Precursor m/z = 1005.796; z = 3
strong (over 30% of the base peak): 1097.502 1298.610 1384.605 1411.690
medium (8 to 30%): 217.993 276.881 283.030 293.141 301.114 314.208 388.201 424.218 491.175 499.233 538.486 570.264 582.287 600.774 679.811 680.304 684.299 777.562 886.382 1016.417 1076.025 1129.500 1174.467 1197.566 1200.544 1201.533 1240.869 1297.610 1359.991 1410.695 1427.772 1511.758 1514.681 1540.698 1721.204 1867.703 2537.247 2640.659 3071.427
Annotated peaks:
424.218	y3 +YNK
684.299	y5 +ME
886.382	y7 +AM
1174.467	y9 +C[Carbamidomethyl]Q
1384.605	y11 +PI
1540.698	y13 +GV
1016.417	b9-H2O
1129.500	b10-H2O
1200.544	b11-H2O
1201.533	b11-NH3
600.774	b11-H2O 2+
679.811	b13-H2O 2+
680.304	b13-NH3 2+
1514.681	b15-H2O
491.175	int C[Carbamidomethyl]QAM
499.233	int PIC[Carbamidomethyl]Q
Plausible peptides:
1. EPGDNQQHQLAGTVGVPIC[Carbamidomethyl]QAMMEYNK: 60%
Measured neutral mass: 3014.366 Da

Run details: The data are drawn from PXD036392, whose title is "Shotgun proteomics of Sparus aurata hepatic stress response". The sample was prepared from Sparus aurata. Sample details: material: liver; trial: net handling; time: 45 days. The proteins were cleaved with trypsin. MS instrument: Q Exactive.